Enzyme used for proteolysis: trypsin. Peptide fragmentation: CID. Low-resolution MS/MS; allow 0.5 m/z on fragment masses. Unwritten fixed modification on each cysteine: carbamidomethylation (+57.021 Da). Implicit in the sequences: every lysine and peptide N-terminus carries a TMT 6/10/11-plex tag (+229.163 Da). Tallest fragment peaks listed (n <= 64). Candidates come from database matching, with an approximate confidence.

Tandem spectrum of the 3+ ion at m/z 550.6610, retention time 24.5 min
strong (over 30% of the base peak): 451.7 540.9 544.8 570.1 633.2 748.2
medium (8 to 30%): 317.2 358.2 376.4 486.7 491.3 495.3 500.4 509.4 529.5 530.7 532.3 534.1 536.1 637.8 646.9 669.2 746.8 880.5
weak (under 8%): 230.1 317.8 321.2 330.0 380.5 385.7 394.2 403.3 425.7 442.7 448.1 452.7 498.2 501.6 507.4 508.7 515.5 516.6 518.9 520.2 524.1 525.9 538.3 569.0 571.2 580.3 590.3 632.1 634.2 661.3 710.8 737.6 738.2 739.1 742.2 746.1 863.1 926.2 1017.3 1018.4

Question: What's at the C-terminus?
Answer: K, that is, lysine.

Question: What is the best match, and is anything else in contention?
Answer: KAEDSAVDK
Est. probability: 0.99
Other possibilities: none

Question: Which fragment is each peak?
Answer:
376.4: y1
491.3: y2
590.3: y3
661.3: y4
748.2: y5
532.3: y8^2+
451.7: b4^2+
495.3: b5^2+
580.3: b7^2+
637.8: b8^2+
358.2: y1-H2O
486.7: b5-NH3^2+ or b5-H2O^2+
544.8: prec-H2O^3+

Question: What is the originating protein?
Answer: Midasin (Mdn1, A2ANY6), residues 4519 to 4527 (not unique: other genes encoding it, 1).

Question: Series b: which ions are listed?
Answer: b4, b5, b7 and b8.

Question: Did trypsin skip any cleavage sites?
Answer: The sequence shows 1: after K1.